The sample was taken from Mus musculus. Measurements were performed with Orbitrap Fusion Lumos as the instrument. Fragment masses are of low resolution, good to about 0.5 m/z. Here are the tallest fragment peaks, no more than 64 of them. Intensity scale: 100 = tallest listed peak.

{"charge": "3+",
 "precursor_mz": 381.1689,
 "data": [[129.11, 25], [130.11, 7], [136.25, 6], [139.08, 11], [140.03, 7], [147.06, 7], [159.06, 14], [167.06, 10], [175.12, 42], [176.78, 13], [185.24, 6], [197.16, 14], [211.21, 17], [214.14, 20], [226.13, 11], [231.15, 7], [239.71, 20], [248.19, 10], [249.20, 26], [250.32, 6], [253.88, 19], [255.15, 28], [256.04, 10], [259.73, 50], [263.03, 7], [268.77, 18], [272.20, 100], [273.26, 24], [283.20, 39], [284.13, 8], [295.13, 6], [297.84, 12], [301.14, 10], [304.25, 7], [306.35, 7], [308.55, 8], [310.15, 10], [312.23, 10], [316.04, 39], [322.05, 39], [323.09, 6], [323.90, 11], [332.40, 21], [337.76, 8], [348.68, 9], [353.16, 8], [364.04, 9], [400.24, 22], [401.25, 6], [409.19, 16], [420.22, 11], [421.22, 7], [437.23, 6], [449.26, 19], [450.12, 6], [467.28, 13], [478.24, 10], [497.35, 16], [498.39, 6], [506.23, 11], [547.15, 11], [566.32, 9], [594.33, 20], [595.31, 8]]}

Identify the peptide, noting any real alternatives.
* GRS[Phospho]PS[Phospho]PKPR: 99%

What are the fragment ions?
175.12 y1 | 197.16 b2-NH3 | 214.14 b2 | 239.71 b4++ | 249.20 y4++ | 272.20 y2 | 283.20 b3-H3PO4 | 348.68 precursor-H3PO4+++ | 353.16 a3 | 400.24 y3 | 401.25 y3 isotope | 478.24 b4 | 497.35 y4 | 498.39 y4 isotope | 566.32 y5-H3PO4

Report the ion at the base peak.
m/z 272.20 is assigned as y2, that is, the last 2 residues (PR), charge 1+.

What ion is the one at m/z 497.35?
What appears at m/z 497.35 is y4, namely the last 4 residues (PKPR), charge 1+.